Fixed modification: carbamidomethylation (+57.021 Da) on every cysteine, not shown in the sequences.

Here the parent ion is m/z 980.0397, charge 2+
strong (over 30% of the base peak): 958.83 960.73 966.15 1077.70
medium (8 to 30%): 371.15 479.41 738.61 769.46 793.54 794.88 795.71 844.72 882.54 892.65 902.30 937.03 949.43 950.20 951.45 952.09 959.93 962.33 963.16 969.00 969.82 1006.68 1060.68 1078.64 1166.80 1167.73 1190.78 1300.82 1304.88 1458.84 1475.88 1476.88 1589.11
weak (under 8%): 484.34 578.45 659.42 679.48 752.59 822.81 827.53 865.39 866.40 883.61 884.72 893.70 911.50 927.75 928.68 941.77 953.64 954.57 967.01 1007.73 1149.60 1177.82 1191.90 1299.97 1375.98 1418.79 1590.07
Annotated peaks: y4 at 479.41, y5 +V at 578.45, y6 +T at 679.48, y7 +N at 793.54, y8 +V at 892.65, y9 +N at 1006.68, y10 +A at 1077.70, y11 +I at 1190.78, y12 +N at 1304.88, y13 +N at 1418.79, y14 +G at 1475.88, y14²⁺ at 738.61, y15 +I at 1589.11, y16²⁺ +V at 844.72, y17²⁺ +D at 902.30, b3 +[Carbamyl]-LDV at 371.15, b4 +I at 484.34, b7 +GNN at 769.46, b8 +I at 882.54, b9 +A at 953.64, b11 +NV at 1166.80, y10-NH3 at 1060.68, y14-NH3 at 1458.84, b8-NH3 at 865.39, b11-NH3 at 1149.60, b8 iso1 at 883.61, y8 iso1 at 893.70, y9 iso1 at 1007.73, y10 iso1 at 1078.64, b11 iso1 at 1167.73, y11 iso1 at 1191.90, y14 iso1 at 1476.88, y15 iso1 at 1590.07
Match: [Carbamyl]-LDVIGNNIANVNTVGFKK (0.85)
Modified residues: carbamylation on the N-terminus; Chemical formula: C86H143N25O27; Calculated monoisotopic mass: 1958.0585 Da; Mass error: +3.2 ppm; Explained intensity: 45%; Protein match: Flagellar basal-body rod protein FlgG (flgG, P23446); Species: Bacillus subtilis

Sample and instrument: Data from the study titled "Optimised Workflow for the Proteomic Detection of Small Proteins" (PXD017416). Sample: Bacillus subtilis subsp. subtilis str. 168. Sample conditions: strain: 168 trp+; material: cells; extract: Lys-C digest; method: LTQ Orbitrap Elite, CID. For these spectra the fragmentation method was CID. The fragment scans are low resolution (about ±0.5 m/z).